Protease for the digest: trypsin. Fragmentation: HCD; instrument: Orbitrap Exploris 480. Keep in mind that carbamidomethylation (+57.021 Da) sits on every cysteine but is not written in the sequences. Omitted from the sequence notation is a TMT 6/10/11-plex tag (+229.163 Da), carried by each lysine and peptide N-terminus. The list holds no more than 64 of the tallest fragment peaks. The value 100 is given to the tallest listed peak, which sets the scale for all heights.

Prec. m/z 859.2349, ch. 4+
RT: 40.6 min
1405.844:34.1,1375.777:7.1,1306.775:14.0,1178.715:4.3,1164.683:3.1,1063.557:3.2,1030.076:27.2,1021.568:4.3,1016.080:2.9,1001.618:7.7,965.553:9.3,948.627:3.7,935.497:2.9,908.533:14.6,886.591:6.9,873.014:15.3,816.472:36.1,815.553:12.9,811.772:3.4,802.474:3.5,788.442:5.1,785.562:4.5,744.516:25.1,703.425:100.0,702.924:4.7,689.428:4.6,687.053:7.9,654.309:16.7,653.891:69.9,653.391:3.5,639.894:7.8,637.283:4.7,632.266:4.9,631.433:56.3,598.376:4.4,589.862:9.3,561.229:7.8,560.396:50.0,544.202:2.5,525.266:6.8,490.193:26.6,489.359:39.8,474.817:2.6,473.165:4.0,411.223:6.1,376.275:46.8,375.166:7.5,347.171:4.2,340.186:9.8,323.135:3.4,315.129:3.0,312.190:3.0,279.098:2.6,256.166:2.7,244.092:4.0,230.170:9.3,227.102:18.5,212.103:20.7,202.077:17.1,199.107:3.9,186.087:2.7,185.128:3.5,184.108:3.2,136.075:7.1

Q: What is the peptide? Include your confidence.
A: KVVYTEQVPEIANEPNYDAALAALK (prob. 99%)

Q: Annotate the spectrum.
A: [(136.08, "immonium Y"), (184.11, "int PN-28"), (185.13, "int IA"), (186.09, "int AN"), (199.11, "int PE-28"), (212.10, "int PN"), (227.10, "int PE"), (230.17, "cleaved tag"), (244.09, "int NE"), (256.17, "int AAL"), (279.10, "int YD"), (315.13, "int ANE"), (340.19, "int PEI"), (375.17, "int PNY"), (376.28, "y1"), (411.22, "int PEIA"), (474.82, "b4^2"), (489.36, "y2"), (490.19, "int PNYD"), (525.27, "int PEIAN"), (560.40, "y3"), (561.23, "int PNYDA"), (589.86, "b6^2"), (631.43, "y4"), (632.27, "int PNYDAA"), (653.89, "b7^2"), (654.31, "int PEIANE"), (703.43, "b8^2"), (744.52, "y5"), (785.56, "b3"), (815.55, "y6"), (816.47, "b10^2"), (873.01, "b11^2"), (886.59, "y7"), (908.53, "b12^2"), (948.63, "b4"), (965.55, "b13^2"), (1001.62, "y8"), (1021.57, "b14-17^2"), (1030.08, "b14^2"), (1164.68, "y9"), (1178.72, "b6"), (1306.78, "b7"), (1375.78, "y11"), (1405.84, "b8")]